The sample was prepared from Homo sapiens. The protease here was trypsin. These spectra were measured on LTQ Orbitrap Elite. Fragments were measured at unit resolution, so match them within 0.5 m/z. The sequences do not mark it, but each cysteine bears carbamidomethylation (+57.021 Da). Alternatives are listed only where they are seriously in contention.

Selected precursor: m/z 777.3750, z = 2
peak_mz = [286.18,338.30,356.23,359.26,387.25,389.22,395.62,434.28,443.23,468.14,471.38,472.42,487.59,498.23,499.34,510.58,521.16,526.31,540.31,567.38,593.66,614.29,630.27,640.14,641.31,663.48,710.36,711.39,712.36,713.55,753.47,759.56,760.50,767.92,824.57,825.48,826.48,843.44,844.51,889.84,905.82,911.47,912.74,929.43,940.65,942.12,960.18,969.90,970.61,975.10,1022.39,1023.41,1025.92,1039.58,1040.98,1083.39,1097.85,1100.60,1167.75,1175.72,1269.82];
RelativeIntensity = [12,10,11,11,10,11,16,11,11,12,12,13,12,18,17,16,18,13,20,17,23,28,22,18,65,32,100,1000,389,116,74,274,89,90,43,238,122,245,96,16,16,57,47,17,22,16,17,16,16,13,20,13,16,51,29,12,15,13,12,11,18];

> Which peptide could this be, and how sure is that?
LGDTQQSIPGNEER[Label:13C(6)15N(4)] (confident)

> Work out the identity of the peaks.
[(614.29, "y_5+"), (711.39, "y_6+"), (824.57, "y_7+"), (911.47, "y_8+"), (1039.58, "y_9+"), (843.44, "b_8+"), (940.65, "b_9+"), (1022.39, "y_9-NH3+"), (825.48, "b_8-H2O+"), (712.36, "y_6+ isotope"), (844.51, "b_8+ isotope"), (1023.41, "y_9-NH3+ isotope")]

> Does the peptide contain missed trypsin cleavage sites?
No.

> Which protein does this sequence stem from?
E3 ubiquitin-protein ligase TRIM21 (TRIM21, P19474), residues 311 to 324.

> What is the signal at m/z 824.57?
The annotation at m/z 824.57 is y_7+, which stands for the last 7 residues (IPGNEER), charge 1+.